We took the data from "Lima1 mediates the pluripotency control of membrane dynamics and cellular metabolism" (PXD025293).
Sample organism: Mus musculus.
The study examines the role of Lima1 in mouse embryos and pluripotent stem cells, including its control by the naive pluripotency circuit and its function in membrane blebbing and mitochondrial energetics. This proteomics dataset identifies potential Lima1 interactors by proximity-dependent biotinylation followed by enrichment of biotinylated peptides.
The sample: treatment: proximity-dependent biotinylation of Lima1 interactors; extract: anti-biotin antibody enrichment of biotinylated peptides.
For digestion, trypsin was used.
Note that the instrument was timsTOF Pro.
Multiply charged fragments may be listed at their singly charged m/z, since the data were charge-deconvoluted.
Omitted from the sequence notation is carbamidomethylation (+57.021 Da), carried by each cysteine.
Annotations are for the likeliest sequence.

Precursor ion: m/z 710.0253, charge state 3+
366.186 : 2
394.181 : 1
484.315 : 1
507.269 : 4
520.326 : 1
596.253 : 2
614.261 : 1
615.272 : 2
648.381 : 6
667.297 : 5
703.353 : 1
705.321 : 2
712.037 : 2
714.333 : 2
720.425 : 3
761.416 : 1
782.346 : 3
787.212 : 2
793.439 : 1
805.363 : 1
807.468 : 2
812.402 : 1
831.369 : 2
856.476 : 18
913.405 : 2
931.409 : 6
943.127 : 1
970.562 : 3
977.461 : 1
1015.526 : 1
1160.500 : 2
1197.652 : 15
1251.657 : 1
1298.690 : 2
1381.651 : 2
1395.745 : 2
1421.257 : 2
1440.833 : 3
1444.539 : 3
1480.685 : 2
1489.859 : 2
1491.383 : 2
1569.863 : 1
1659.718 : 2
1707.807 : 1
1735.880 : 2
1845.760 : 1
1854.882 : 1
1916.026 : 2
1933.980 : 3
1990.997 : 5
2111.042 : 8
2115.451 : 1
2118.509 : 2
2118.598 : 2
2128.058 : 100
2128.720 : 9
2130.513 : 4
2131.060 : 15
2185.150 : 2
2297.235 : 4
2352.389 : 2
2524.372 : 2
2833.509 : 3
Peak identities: 366.186 a4, 394.181 b4, 507.269 b5, 520.326 y4, 648.381 y5, 667.297 b6, 705.321 b12^2, 856.476 y7, 913.405 b8-18, 931.409 b8, 977.461 b17^2, 1197.652 y10, 1298.690 y11, 1480.685 b13, 1707.807 b15, 1854.882 b16, 1933.980 y16, 1990.997 y17, 2128.058 precursor
Candidate: HGAQLCYTPMLHAQVFVR (0.99)
Monoisotopic mass: 2127.0506 Da; Precursor mass error: +1.6 ppm; Matched intensity: 61%; Species: Mus musculus; Measured neutral mass: 2127.054 Da; Order not shown by the fragments: A3-Q4, P9-L11